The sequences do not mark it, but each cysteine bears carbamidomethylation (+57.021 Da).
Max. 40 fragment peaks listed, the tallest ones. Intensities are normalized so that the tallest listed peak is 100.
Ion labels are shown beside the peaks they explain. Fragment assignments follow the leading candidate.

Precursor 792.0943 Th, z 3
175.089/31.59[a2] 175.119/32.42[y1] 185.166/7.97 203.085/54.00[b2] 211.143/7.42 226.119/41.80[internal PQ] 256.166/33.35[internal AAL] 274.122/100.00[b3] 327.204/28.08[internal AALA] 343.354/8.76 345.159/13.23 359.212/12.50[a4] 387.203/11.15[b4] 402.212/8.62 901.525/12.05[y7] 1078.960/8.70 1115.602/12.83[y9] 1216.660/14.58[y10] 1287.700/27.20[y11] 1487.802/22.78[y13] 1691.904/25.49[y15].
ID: MAALAPQGFSLATDVAEWLVKR (fairly confident)
Modified residues: none
Precursor mass error: +4.0 ppm
Explained intensity: 89%
Backbone bonds with an ion: 10 of 21
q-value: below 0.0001
Protein: Argininosuccinate lyase (argH, A0AAD3X464)
Precursor neutral mass: 2373.261 Da
Residues the ladder does not order: M1-A2, A5-Q7, G8-F9, S10-L11, D14-V15, A16-K21

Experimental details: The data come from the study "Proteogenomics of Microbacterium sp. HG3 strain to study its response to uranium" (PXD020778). The sample material stems from Microbacterium sp. Sample conditions: strain: HG3. Digest: trypsin. Spectrometer: Q Exactive HF.